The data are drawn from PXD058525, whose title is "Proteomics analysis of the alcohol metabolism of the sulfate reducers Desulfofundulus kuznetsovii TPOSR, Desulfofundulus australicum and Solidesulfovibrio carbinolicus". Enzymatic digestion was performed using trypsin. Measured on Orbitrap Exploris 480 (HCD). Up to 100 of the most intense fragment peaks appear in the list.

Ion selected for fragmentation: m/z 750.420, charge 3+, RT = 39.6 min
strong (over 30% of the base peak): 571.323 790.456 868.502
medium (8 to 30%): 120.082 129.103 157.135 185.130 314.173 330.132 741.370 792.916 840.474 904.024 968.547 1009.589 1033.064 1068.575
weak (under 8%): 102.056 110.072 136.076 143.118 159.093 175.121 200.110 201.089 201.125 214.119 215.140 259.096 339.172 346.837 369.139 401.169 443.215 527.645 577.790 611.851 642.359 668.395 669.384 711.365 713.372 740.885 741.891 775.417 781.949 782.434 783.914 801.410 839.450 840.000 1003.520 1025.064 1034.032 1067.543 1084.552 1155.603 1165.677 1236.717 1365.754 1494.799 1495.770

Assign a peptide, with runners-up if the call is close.
LAEEAGVPFLGRLPIDPEVAR
How sure: near certain

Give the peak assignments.
y1+ 175.12
y5+ 571.32
y10+ 1165.68
y11++ 611.85
y12++ 668.40
y14++ 790.46
y15++ 840.00
y16++ 868.50
y17++ 904.02
y18++ 968.55
y19++ 1033.06
y20++ 1068.58
b2+ 185.13
b3+ 314.17
b4+ 443.22
y14-NH3++ 781.95
a2+ 157.14
AE internal 201.09
EE internal 259.10
AEE internal 330.13
AEEA internal 401.17
Imm-E 102.06
Imm-F 120.08

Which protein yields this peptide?
Iron-sulfur cluster carrier protein (C3Y92_04265, A0A4P6HIV9, Solidesulfovibrio carbinolicus), residues 222 to 242.

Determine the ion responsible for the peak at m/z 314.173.
The ion observed at m/z 314.173 is b3+. It represents the first 3 residues (LAE), charge 1+.

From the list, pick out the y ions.
y1, y5, y10, y11, y12, y14, y15, y16, y17, y18, y19 and y20.

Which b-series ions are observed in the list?
b2, b3 and b4.